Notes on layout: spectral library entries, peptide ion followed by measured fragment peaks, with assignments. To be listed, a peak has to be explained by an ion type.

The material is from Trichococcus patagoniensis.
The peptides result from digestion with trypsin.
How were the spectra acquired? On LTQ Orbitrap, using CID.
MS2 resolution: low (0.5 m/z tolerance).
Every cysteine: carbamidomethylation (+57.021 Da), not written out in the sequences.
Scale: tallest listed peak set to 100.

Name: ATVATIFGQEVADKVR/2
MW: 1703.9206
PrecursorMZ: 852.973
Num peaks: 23
402.43 11 y3
426.10 5 b5-H2O
517.30 8 y4
539.10 13 b6-H2O
574.96 6 y10 2+
588.29 7 y5
631.24 8 y11 2+
681.70 24 y12 2+
686.17 11 b7-H2O
687.49 9 y6
717.28 14 y13 2+
766.93 7 y14 2+
816.28 16 y7
817.42 9 y7 iso1
843.67 21 prec-H2O 2+
944.36 10 y8
984.40 4 y9-NH3
1000.31 8 b10-H2O
1001.48 60 y9
1148.43 100 y10
1149.57 3 y10 iso1
1261.62 16 y11
1362.70 11 y12
Posterior probability: 0.99

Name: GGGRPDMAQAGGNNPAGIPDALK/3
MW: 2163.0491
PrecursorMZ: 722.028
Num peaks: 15
528.30 12 b12 2+
543.23 51 y5
544.15 13 y5 iso1
603.30 6 y13-H2O 2+
612.18 8 y13 2+
642.22 100 b14 2+
665.19 15 y20 3+
681.86 15 b15-H2O 2+
713.55 14 y7
755.03 19 b17 2+
811.69 98 b18 2+
813.16 9 y17 2+
881.46 82 y9
1054.30 7 y22 2+
1283.58 7 b14
Posterior probability: 0.99

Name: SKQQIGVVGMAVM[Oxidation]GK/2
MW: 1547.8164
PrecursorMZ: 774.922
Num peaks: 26
351.13 12 y3
450.04 5 y4
521.13 10 y5
585.18 20 b5
586.13 7 b5 iso1
652.13 12 y6
709.16 47 y7
710.09 8 y7 iso1
741.33 17 b7
765.77 13 prec-H2O 2+
808.24 41 y8
823.27 9 b8-NH3
840.24 36 b8
841.26 13 b8 iso1
907.38 7 y9
964.26 100 y10
965.44 28 y10 iso1
1028.35 14 b10
1077.40 27 y11
1099.35 8 b11
1100.50 6 b11 iso1
1198.40 16 b12
1199.24 5 b12 iso1
1205.42 14 y12
1206.50 12 y12 iso1
1402.53 7 b14
Posterior probability: 0.99

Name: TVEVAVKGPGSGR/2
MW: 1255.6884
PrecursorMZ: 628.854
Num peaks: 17
319.15 9 y3
379.28 16 y8 2+
414.83 9 y9 2+
464.13 66 y10 2+
473.25 20 y5
499.92 38 b5
513.13 23 y6-NH3 or b11 2+
528.93 45 y11 2+
530.22 100 y6
578.17 8 y12 2+
581.27 57 b6-H2O
619.88 25 prec-H2O 2+
658.20 85 y7
757.42 35 y8
784.29 8 b8
927.45 26 y10
1056.36 9 y11
Posterior probability: 0.99